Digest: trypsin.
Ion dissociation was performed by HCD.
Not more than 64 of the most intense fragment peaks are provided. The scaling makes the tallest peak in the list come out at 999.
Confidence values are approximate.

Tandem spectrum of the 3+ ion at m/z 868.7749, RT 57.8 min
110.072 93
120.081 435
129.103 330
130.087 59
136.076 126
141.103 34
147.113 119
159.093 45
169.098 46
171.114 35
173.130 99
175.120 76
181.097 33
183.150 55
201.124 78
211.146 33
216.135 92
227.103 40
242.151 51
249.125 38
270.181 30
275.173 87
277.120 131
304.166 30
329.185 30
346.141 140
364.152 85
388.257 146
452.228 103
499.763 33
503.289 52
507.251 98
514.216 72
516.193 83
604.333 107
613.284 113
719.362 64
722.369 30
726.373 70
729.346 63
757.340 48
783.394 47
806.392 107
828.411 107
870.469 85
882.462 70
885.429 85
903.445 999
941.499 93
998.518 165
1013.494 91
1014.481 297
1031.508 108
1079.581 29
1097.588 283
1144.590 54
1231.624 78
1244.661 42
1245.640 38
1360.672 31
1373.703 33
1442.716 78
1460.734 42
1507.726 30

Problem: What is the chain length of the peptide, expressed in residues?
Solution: 25 residues in total.

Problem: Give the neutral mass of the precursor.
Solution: By the relation M = (m/z − 1.00728) × 3, M is 2603.303 Da.

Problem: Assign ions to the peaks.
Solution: y1 = 147.113 | y3 = 275.173 | y4 = 388.257 | y5 = 503.289 | y6 = 604.333 | y7 = 719.362 | y8 = 806.392 | y9 = 903.445 | y9(2+) = 452.228 | y10 = 1031.508 | y11 = 1144.590 | y12 = 1231.624 | y13 = 1360.672 | y14 = 1507.726 | b2 = 216.135 | b7 = 729.346 | b8 = 828.411 | b9 = 941.499 | b10 = 998.518 | b10(2+) = 499.763 | b11 = 1097.588 | b12 = 1244.661 | b13 = 1373.703 | b14 = 1460.734 | y1-H2O = 129.103 | y1-NH3 = 130.087 | y2-NH3 = 201.124 | y9-H2O = 885.429 | y10-H2O = 1013.494 | y10-NH3 = 1014.481 | y10-H2O(2+) = 507.251 | b11-H2O = 1079.581 | b14-H2O = 1442.716 | internal IG = 171.114 | internal PE = 227.103 | internal IQ = 242.151 | internal FE-CO = 249.125 | internal VIG = 270.181 | internal FE = 277.120 | internal GVF = 304.166 | internal SIQ = 329.185 | internal FES-H2O = 346.141 | internal FES = 364.152 | internal PETGE = 514.216 | internal PSDTD = 516.193 | internal PETGEV = 613.284 | imm. F = 120.081

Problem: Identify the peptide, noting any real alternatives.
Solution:
#1 SKPETGEVIGVFESIQPSDTDLGAK (99%)

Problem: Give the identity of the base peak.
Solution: At m/z 903.445 the ion is y9, which denotes the last 9 residues (PSDTDLGAK), charge 1+.

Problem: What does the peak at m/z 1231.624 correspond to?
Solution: The signal at m/z 1231.624 corresponds to y12, namely the last 12 residues (SIQPSDTDLGAK), charge 1+.

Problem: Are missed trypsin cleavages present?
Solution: Missed cleavages: none.

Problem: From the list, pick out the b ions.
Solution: b2, b7, b8, b9, b10, b11, b12, b13 and b14.